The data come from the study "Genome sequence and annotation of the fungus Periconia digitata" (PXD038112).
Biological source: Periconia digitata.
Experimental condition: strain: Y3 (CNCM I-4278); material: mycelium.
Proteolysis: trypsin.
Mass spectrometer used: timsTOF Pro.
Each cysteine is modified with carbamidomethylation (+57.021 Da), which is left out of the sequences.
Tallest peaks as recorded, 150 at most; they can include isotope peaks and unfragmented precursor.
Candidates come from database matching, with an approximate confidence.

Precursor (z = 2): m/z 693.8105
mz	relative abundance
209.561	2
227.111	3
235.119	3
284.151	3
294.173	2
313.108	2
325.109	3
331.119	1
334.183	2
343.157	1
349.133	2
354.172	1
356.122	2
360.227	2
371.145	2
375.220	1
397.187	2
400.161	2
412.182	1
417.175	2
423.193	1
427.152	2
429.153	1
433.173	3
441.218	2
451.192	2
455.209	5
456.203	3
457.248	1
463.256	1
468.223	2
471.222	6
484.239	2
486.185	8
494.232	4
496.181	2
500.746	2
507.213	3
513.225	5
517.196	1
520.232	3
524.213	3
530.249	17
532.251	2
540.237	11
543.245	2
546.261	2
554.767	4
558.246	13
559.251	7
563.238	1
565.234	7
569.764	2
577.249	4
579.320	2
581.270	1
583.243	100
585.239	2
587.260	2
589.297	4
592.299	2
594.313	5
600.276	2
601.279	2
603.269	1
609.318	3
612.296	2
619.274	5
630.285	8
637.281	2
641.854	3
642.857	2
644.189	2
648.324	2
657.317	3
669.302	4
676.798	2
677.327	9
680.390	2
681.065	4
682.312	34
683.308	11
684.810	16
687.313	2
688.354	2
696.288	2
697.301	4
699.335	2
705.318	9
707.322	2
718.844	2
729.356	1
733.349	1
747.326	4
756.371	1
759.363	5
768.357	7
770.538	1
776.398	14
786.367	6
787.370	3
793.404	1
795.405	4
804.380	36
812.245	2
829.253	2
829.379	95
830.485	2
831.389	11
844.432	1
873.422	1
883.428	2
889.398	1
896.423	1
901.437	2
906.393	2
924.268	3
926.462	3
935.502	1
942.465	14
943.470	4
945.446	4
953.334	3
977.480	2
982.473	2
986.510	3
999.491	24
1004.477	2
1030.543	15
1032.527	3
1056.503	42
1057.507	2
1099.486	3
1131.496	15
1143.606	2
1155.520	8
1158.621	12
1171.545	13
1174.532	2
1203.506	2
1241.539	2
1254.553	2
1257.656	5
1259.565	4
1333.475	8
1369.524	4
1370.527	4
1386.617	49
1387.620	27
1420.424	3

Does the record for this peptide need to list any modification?
No, there is none to report.

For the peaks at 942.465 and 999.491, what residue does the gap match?
The spacing comes out at 57.026. That corresponds to glycine (G), residue mass 57.021.

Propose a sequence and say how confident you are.
GASDGGLFVPHSEN (99%)

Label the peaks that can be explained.
| m/z | ion |
|---|---|
| 235.119 | int. PH |
| 313.108 | b4-H2O |
| 331.119 | b4 |
| 334.183 | int. VPH |
| 343.157 | int. DGGL |
| 349.133 | y3 |
| 360.227 | int. LFV |
| 427.152 | b6-H2O |
| 451.192 | int. PHSE |
| 486.185 | y4 |
| 520.232 | y10-NH3++ |
| 540.237 | b7-H2O |
| 558.246 | b7 |
| 559.251 | b7 isotope |
| 565.234 | y5-H2O |
| 583.243 | y5 |
| 682.312 | y6 |
| 684.810 | precursor-H2O++ |
| 687.313 | b8-H2O |
| 705.318 | b8 |
| 786.367 | b9-H2O |
| 787.370 | b9-H2O isotope |
| 804.380 | b9 |
| 829.379 | y7 |
| 883.428 | b10-H2O |
| 901.437 | b10 |
| 942.465 | y8 |
| 943.470 | y8 isotope |
| 982.473 | y9-NH3 |
| 999.491 | y9 |
| 1056.503 | y10 |
| 1057.507 | y10 isotope |
| 1171.545 | y11 |
| 1241.539 | y12-NH3 |
| 1254.553 | b13 |
| 1386.617 | precursor |
| 1387.620 | precursor isotope |